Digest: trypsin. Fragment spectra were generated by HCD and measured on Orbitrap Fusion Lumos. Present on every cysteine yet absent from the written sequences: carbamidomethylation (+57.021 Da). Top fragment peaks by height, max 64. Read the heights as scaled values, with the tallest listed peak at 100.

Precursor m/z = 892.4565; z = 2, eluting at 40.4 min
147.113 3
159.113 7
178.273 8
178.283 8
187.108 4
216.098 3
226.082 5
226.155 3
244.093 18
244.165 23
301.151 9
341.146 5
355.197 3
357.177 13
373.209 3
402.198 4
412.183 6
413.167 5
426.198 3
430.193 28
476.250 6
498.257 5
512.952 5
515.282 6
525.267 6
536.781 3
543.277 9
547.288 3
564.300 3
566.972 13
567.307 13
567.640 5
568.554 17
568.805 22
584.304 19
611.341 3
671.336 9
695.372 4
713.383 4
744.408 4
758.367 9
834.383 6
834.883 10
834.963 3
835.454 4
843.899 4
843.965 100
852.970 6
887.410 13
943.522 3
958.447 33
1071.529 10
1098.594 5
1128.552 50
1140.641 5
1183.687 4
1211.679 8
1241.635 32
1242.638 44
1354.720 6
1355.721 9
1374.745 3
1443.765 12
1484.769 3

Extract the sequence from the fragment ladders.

From precursor m/z 892.4565 and charge 2+, the neutral mass comes to 1782.898 Da.

We read the y series from the C-terminus, starting from water plus a proton (19.018):
y1 147.113: +128.095 = K
y2 244.165: +97.052 = P
y3 373.209: +129.044 = E
y5 584.304: +211.095 = a gap that fits N + P (order open)
y6 671.336: +87.032 = S
y7 758.367: +87.031 = S
y8 887.410: +129.043 = E
y9 958.447: +71.037 = A
y10 1071.529: +113.082 = L/I
y11 1128.552: +57.023 = G
y12 1241.635: +113.083 = L/I
y13 1354.720: +113.085 = L/I
Mass difference, last y ion to MH+: 429.19 = a gap of unknown composition

Take a proton (1.007) as the start and read the b series from the N-terminus:
b2 187.108: +186.101 = a gap that fits S + V (order open)
b3 301.151: +114.043 = N
b4 430.193: +129.042 = E
b5 543.277: +113.084 = L/I
b7 713.383: +170.106 = a gap that fits A + V, or G + L/I (order open)

Partial sequence: [186.101 Da]NELLGLAESS[211.095 Da]EPK. I and L are not distinguished.

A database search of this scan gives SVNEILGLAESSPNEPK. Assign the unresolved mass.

Gap 186.101 -> SV (186.100)
Gap 211.095 -> PN (211.096)
Total: 1782.900 Da calculated, 1782.898 Da from the precursor.

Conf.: 99%
Annotated peaks:
147.113  y1
159.113  a2
187.108  b2
216.098  internal NE-CO
226.082  internal NE-H2O
226.155  y2-H2O
244.093  internal NE
244.165  y2
301.151  b3
341.146  internal PNE
355.197  y3-H2O
357.177  internal NEI
373.209  y3
402.198  a4
412.183  b4-H2O
413.167  b4-NH3
430.193  b4
515.282  a5
525.267  b5-H2O
543.277  b5
584.304  y5
671.336  y6
695.372  b7-H2O
713.383  b7
758.367  y7
887.410  y8
958.447  y9
1071.529  y10
1128.552  y11
1241.635  y12
1242.638  y12+i
1354.720  y13